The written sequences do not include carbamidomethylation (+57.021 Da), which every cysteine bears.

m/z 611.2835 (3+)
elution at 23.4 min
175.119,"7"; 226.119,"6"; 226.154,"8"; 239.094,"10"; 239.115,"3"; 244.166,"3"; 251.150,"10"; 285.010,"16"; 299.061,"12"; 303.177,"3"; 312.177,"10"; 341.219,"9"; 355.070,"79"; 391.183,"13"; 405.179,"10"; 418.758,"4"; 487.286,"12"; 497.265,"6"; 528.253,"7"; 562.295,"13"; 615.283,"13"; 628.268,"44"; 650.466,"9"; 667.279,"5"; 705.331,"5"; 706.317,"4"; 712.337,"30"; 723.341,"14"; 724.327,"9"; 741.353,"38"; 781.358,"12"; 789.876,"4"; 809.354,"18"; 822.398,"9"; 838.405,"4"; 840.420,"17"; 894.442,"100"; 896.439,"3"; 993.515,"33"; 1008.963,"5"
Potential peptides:
1) HTSTSNIVIS[+79.9663]PSSEHR - secure
Mods: phosphorylation on S10
Elemental formula: C72H119N24O30P
Matched intensity: 57%
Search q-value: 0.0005
From protein: Leucine zipper protein 1-like (LOC113098445, A0A6P6PFS2)
Position in protein: 750-765
Annotation: 175.119 [y1] | 239.115 [b2] | 312.177 [y2] | 391.183 [y7-H3PO4²⁺] | 528.253 [y4] | 615.283 [y5] | 628.268 [b6] | 712.337 [y6] | 723.341 [b7-H2O] | 724.327 [b7-NH3] | 741.353 [b7] | 781.358 [y7-H3PO4] | 840.420 [b8] | 894.442 [y8-H3PO4] | 993.515 [y9-H3PO4]

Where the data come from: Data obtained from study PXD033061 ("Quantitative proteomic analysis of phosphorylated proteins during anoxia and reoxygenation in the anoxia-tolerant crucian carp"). Taxon: Carassius carassius. Sample conditions: material: brain; extract: phosphopeptides (TiO2 enrichment). The proteins were cleaved with trypsin. MS instrument: Q Exactive.